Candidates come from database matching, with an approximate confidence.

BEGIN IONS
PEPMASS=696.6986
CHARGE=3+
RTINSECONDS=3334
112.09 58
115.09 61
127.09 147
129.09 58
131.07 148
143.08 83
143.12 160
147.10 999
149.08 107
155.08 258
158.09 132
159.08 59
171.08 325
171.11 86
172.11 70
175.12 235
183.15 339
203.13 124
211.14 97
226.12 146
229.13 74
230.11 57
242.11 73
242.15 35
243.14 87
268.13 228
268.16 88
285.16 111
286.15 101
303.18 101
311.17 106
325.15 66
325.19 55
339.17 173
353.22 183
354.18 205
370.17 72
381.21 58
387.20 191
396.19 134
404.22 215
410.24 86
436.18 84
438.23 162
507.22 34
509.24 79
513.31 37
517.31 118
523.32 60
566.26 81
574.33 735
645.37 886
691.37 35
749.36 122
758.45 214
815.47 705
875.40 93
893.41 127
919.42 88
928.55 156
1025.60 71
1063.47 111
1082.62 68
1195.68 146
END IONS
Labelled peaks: R-NH3 immonium 112.09; int PG-CO 127.09; int P[Oxidation]G-CO 143.08; int LG-CO 143.12; int PG 155.08; y1-NH3 158.09; int TG 159.08; int P[Oxidation]G 171.08; int LG 171.11; y1 175.12; int PL-CO 183.15; int PL 211.14; int PGA 226.12; y2-NH3 229.13; int TGA 230.11; b3 242.11; int GIA 242.15; int GPP[Oxidation] 268.13; int GPL 268.16; y3-NH3 286.15; y3 303.18; int GPP[Oxidation]G 325.15; int GPLG 325.19; int PP[Oxidation]GA 339.17; int PGAQ 354.18; b5 370.17; int P[Oxidation]GPL 381.21; y4-NH3 387.20; int QGPP[Oxidation] 396.19; y4 404.22; int P[Oxidation]GPLG 438.23; int PP[Oxidation]GAP[Oxidation]G 509.24; y11^2 513.31; y5 517.31; y6 574.33; y7 645.37; y8 758.45; y9 815.47; b11-H2O 875.40; b11 893.41; y10 928.55; y11 1025.60; b13 1063.47; y12 1082.62; y13 1195.68
Hits: {"GSPGAQGPP[Oxidation]GAP[Oxidation]GPLGIAGITGAR": "65%", "something else": "35%"}

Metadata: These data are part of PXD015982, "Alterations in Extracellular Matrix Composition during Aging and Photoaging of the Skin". The sample is from Homo sapiens. Conditions of this sample: material: skin, hip; extract: insoluble ECM fraction (CNBr digest). Protease: trypsin. Source instrument: LTQ Orbitrap Velos.